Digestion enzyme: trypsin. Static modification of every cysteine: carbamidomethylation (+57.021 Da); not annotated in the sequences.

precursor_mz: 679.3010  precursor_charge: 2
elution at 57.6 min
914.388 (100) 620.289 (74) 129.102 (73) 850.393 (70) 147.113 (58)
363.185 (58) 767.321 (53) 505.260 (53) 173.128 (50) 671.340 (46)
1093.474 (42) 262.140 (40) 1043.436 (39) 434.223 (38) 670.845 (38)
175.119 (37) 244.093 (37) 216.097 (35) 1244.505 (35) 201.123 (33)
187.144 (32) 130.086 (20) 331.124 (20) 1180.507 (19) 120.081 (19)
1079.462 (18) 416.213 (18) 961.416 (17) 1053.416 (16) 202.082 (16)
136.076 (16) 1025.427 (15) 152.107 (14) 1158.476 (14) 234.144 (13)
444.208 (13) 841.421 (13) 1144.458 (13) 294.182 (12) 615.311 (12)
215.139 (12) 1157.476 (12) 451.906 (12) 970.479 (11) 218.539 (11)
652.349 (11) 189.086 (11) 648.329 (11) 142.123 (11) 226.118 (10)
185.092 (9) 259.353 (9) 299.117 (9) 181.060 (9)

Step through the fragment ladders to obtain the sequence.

With m/z 679.3010 and charge 2+, the precursor has a neutral mass of 1356.587 Da.

y ladder from the C-terminus, baseline water + proton = 19.018:
y1 147.113: +128.095 = K
y2 262.140: +115.027 = D
y3 363.185: +101.045 = T
y4 434.223: +71.038 = A
y5 505.260: +71.037 = A
y6 620.289: +115.029 = D
y7 767.321: +147.032 = M(+15.99)
y8 914.388: +147.067 = F
y9 1043.436: +129.048 = E
y10 1157.476: +114.040 = N
y11 1244.505: +87.029 = S
From the end of the y ladder to the whole peptide (MH+): 113.09 = L/I

b ladder, starting at 1.007 for a proton, read from the N-terminus:
b2 201.123: +200.116 = a gap that fits L/I + S, or T + V (order open)
b4 444.208: +243.085 = a gap that fits D + Q, or E + N, or G + W (order open)

LSNEFM[Oxidation]DAATDK, calculated mass 1356.587 Da, is the peptide that was matched. Telling L from I takes more than these masses.

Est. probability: 99%
Peak assignments: y1 = 147.113; y2 = 262.140; y3 = 363.185; y4 = 434.223; y5 = 505.260; y6 = 620.289; y7 = 767.321; y8 = 914.388; y9 = 1043.436; y10 = 1157.476; y11 = 1244.505; b2 = 201.123; b4 = 444.208; y1-H2O = 129.102; y1-NH3 = 130.086; y4-H2O = 416.213; y8-CH4SO = 850.393; y9-H2O = 1025.427; y10-CH4SO = 1093.474; y11-CH4SO = 1180.507; a2 = 173.128; int SN = 202.082; int NE-CO = 216.097; int NE = 244.093; int SNE = 331.124; immonium F = 120.081; y10 iso1 = 1158.476